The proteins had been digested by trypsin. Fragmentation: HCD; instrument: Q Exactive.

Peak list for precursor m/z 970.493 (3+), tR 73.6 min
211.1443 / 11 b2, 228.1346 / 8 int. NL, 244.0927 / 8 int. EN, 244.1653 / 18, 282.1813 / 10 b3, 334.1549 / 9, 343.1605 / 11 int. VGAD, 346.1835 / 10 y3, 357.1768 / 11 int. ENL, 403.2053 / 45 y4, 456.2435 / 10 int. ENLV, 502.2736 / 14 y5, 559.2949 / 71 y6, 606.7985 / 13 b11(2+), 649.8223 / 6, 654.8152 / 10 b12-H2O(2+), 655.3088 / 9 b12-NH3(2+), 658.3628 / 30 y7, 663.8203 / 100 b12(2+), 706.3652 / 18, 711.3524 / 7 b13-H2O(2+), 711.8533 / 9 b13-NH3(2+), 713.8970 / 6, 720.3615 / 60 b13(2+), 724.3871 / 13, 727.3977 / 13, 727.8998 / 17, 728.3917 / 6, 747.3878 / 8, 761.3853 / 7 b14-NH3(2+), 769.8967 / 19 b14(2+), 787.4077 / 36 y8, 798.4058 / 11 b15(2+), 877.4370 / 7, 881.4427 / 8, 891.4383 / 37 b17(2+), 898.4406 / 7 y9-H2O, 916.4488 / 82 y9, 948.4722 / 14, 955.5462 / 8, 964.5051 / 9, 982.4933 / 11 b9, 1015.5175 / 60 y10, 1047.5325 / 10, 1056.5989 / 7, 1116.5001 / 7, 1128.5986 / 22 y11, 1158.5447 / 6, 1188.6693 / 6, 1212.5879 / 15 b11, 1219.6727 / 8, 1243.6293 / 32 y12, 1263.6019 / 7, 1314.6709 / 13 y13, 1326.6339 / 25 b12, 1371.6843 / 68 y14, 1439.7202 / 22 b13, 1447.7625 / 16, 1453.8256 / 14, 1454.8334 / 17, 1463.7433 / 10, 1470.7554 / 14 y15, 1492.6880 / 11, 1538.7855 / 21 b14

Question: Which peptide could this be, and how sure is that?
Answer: PIASLDHFTTENLVGADLVEEVGVGGNR
Match confidence: 0.99
Alternative assignments: -

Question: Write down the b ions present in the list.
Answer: b2, b3, b9, b11, b12, b13, b14, b15 and b17.

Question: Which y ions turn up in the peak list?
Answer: y3, y4, y5, y6, y7, y8, y9, y10, y11, y12, y13, y14 and y15.

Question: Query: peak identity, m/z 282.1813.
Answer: The ion at m/z 282.1813 is b3, corresponding to the first 3 residues (PIA), charge 1+.